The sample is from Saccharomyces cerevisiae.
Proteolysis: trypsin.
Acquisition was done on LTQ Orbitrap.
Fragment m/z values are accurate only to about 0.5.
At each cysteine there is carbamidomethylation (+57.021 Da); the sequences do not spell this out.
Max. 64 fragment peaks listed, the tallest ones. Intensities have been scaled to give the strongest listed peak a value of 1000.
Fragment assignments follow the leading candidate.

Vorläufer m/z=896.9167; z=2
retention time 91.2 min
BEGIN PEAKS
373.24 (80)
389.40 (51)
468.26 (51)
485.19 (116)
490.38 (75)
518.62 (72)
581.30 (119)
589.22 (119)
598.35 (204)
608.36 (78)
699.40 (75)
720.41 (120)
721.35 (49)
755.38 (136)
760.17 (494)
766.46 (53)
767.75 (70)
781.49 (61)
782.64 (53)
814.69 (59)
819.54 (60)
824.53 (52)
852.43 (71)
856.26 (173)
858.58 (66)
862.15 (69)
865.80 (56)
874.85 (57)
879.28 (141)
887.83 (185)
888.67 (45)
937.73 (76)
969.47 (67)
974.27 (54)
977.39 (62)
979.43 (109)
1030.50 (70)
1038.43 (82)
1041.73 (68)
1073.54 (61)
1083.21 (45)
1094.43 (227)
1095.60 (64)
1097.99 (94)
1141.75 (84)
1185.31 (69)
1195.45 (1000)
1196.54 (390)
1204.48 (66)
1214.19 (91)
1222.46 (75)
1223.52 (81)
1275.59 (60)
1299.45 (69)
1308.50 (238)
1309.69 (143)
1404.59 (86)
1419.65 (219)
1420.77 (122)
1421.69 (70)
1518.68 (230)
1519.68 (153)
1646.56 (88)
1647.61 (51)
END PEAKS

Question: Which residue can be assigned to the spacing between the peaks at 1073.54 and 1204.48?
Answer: It works out to 130.94, which fits methionine (M) (residue mass 131.04).

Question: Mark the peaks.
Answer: 589.22 (y5), 720.41 (y6), 979.43 (y8), 490.38 (y8²⁺), 1094.43 (y9), 1195.45 (y10), 1308.50 (y11), 1518.68 (y13), 760.17 (y13²⁺), 485.19 (b4), 699.40 (b6), 974.27 (b8), 1073.54 (b9), 1204.48 (b10), 1275.59 (b11), 1404.59 (b12), 1646.56 (b14), 468.26 (b4-NH3), 581.30 (b5-NH3), 598.35 (b5 or y10²⁺), 887.83 (precursor-H2O²⁺), 721.35 (y6 13C), 1095.60 (y9 13C), 1196.54 (y10 13C), 1309.69 (y11 13C), 1519.68 (y13 13C), 1647.61 (b14 13C)

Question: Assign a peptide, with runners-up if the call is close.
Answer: CNPLITDCVMAELEK 99%